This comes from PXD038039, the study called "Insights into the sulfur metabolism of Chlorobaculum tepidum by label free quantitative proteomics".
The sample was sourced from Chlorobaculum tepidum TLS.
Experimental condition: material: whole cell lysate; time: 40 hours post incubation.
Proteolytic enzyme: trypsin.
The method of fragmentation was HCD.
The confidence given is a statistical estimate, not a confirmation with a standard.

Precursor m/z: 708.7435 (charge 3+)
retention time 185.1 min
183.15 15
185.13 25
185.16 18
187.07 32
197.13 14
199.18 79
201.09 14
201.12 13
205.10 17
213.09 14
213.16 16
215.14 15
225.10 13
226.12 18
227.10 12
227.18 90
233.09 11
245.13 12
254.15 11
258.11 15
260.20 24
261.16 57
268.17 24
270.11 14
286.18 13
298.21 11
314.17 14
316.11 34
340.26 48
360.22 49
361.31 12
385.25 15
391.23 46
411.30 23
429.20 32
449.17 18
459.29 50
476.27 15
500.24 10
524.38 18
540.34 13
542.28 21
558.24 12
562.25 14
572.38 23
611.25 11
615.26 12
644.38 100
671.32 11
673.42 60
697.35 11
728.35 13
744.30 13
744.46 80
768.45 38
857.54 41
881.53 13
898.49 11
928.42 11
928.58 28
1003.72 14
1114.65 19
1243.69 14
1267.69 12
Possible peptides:
1. LLIIAEDIEGEALATLVVNK	confident, 99%
Mods: none; Molecular formula: C96H166N22O31; Error: -0.1 ppm; Bonds covered: 14 of 19; Termini: one end was not made by the enzyme
Assignments:
- 185.13: int(IA)
- 185.16: int(LV-CO)
- 187.07: int(EG)
- 197.13: int(TL-H2O)
- 199.18: a(2)
- 201.09: int(AE)
- 213.16: int(LV)
- 215.14: int(TL)
- 227.18: b(2)
- 258.11: int(GEA)
- 261.16: y(2)
- 268.17: int(LAT-H2O)
- 286.18: int(LAT)
- 298.21: int(IIA)
- 314.17: int(IAE)
- 316.11: int(AED)
- 340.26: b(3)
- 360.22: y(3)
- 385.25: int(ATLV)
- 411.30: int(LIIA)
- 429.20: int(IAED)
- 459.29: y(4)
- 524.38: b(5)
- 572.38: y(5)
- 673.42: y(6)
- 744.46: y(7)
- 768.45: b(7)
- 857.54: y(8)
- 881.53: b(8)
- 928.58: y(9)
- 1114.65: y(11)
- 1243.69: y(12)
- 1267.69: b(12)